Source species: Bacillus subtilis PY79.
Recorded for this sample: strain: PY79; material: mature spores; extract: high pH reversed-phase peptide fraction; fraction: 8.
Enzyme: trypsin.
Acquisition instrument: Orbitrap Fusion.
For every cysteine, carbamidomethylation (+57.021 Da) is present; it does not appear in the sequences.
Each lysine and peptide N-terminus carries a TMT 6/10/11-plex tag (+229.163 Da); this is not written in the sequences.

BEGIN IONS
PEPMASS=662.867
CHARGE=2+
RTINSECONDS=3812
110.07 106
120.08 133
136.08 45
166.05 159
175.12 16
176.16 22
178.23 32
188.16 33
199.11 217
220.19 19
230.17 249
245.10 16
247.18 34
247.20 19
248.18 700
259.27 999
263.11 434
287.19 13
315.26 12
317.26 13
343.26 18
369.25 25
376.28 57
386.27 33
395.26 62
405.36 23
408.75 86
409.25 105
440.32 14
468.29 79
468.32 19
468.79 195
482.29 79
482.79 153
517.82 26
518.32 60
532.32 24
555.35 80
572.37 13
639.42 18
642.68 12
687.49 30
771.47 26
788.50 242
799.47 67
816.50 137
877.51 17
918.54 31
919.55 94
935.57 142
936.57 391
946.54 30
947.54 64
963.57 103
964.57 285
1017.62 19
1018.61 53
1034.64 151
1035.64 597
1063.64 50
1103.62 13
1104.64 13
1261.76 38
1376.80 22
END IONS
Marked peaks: y1 +M(ox) at 166.05, y2 +P at 263.11, b1 +R at 386.27, b3 +VS at 572.37, b5 +PF at 816.50, b5^2 at 408.75, b6 +F at 963.57, b6^2 at 482.29, y2-64 at 199.11, y2-18 at 245.10, b2-17 at 468.32, b3-17 at 555.35, b5-17 at 799.47, b6-17 at 946.54, a5 at 788.50, a6 at 935.57, immonium F at 120.08, tag ion at 230.17
Leading candidate: RVSPFFVPM(ox)
Conf.: 99%
Alternative assignments: -
Mods: oxidation on M9 | Formula: C60[13C]4H98N13[15N]O14S | Bonds covered: 6 of 8 | Protein: 3-oxoacyl-[acyl-carrier-protein] synthase 2 (fabF, O34340) | Cleavage: one end was not made by the enzyme